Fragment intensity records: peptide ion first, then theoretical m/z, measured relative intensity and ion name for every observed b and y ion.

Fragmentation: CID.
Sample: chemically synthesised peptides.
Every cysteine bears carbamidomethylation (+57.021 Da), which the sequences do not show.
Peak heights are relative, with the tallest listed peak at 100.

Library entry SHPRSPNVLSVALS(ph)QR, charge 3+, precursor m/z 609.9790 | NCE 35
225.098=34%(b2+) 235.592=3%(y3++) 303.178=10%(y2+) 327.652=2%(y5++) 331.672=1%(b6++)
377.186=2%(y6++) 388.694=4%(b7++) 420.702=2%(y7++) 438.228=39%(b8++) 470.176=16%(y3+)
477.244=3%(y8++) 478.252=2%(b4+) 494.770=44%(b9++) 526.779=3%(y9++) 538.286=42%(b10++)
565.284=6%(b5+) 583.260=21%(y4+) 583.800=22%(y10++) 587.820=23%(b11++) 623.339=51%(b12++)
632.326=1%(y11++) 654.297=25%(y5+) 662.337=2%(b6+) 675.842=2%(y12++) 679.881=16%(b13++)
753.365=100%(y6+) 763.380=2%(b14++) 776.380=9%(b7+) 802.419=96%(y14++) 827.409=2%(b15++)
840.398=30%(y7+) 870.949=2%(y15++) 875.448=6%(b8+) 953.482=5%(y8+) 988.532=4%(b9+)

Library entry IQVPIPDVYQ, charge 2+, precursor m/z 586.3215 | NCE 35
242.150=10%(b2+) 310.140=12%(y2+) 341.218=20%(b3+) 409.208=2%(y3+) 438.271=1%(b4+)
524.235=3%(y4+) 551.355=83%(b5+) 621.288=100%(y5+) 648.408=2%(b6+) 763.435=3%(b7+)
831.425=31%(y7+) 862.503=15%(b8+) 1025.567=13%(b9+)

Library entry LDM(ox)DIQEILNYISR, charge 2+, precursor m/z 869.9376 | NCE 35
262.151=10%(y2+) 375.235=19%(y3+) 376.154=10%(b3+) 491.181=19%(b4+) 504.280=9%(y8++)
538.298=43%(y4+) 568.309=4%(y9++) 604.265=29%(b5+) 624.851=2%(y10++) 652.341=91%(y5+)
682.364=8%(y11++) 732.323=28%(b6+) 755.882=52%(y12++) 765.425=100%(y6+) 813.396=32%(y13++)
861.366=80%(b7+) 878.509=49%(y7+) 974.450=62%(b8+) 1007.552=56%(y8+) 1087.534=61%(b9+)
1135.611=97%(y9+) 1201.577=25%(b10+) 1248.695=9%(y10+) 1363.722=11%(y11+) 1364.640=30%(b11+)
1477.724=27%(b12+) 1564.756=6%(b13+) 1625.784=1%(y13+)